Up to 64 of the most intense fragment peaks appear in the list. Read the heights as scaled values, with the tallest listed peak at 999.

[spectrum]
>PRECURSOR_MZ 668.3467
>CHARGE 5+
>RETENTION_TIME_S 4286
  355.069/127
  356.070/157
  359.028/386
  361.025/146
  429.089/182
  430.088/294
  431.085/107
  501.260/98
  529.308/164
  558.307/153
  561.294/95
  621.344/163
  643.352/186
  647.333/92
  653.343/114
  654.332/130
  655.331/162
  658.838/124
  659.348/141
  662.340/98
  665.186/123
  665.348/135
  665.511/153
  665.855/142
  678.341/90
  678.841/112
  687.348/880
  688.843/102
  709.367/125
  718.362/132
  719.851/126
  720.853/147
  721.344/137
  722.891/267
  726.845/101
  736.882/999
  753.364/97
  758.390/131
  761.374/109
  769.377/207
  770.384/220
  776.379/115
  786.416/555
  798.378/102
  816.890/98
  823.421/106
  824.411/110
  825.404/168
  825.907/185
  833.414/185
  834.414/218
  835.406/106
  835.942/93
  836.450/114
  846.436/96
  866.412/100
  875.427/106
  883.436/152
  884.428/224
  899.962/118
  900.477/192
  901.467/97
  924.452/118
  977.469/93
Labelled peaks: no ion series assigned
Proposed sequence: no reliable match
Neutral mass: 3336.697 Da

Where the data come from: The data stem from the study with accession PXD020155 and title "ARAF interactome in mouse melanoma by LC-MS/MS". Sample species: Mus musculus. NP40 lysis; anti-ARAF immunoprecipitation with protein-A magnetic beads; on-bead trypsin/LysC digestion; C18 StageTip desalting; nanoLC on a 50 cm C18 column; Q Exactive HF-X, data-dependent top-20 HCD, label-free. The sample: strain: NRAS-mutated mouse melanoma cells; material: cultured melanoma cells; medium: HAM F-12 with 10% fetal bovine serum; extract: anti-ARAF immunoprecipitation, on-bead tryptic digest. Enzyme: trypsin. Instrument = Q Exactive HF-X; fragmentation = HCD.